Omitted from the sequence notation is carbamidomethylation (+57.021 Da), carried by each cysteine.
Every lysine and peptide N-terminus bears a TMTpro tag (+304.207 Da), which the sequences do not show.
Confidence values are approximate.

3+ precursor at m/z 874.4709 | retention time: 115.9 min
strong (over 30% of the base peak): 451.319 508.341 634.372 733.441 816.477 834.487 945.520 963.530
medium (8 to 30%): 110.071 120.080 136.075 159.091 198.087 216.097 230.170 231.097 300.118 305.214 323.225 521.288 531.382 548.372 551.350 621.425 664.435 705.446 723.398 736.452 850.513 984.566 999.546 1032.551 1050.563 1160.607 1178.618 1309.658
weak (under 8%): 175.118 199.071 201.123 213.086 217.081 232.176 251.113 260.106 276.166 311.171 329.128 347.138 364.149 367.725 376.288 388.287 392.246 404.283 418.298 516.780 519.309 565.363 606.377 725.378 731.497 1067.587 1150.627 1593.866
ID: SELVTESQMQSIFTDIGK, 0.99
Theoretical neutral mass: 2620.3915 Da | Matched intensity: 76% | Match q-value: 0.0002 | Neutral mass: 2620.391 Da
Identified fragments: F immonium at 120.080; int. SQ-H2O at 198.087; int. ES-H2O at 199.071; int. VT at 201.123; int. TE-H2O at 213.086; int. SQ at 216.097; int. ES at 217.081; int. TE at 231.097; int. QM at 260.106; whole tag at 305.214; int. SQM-H2O at 329.128; int. SQM at 347.138; int. FTD at 364.149; b1 at 392.246; y1 at 451.319; y2 at 508.341; b2 at 521.288; a3 at 606.377; y3 at 621.425; b3 at 634.372; a4 at 705.446; b4 at 733.441; y4 at 736.452; b5-H2O at 816.477; b5 at 834.487; b6-H2O at 945.520; b6 at 963.530; y6 at 984.566; b7-H2O at 1032.551; b7 at 1050.563; a8 at 1150.627; b8-H2O at 1160.607; b8 at 1178.618; b9 at 1309.658

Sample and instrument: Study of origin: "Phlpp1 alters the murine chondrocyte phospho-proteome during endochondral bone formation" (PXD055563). The specimen is from Mus musculus. Experimental condition: material: chondrocytes; extract: total protein (unenriched); fraction: 05. enzyme=trypsin. Spectrometer: Orbitrap Fusion Lumos.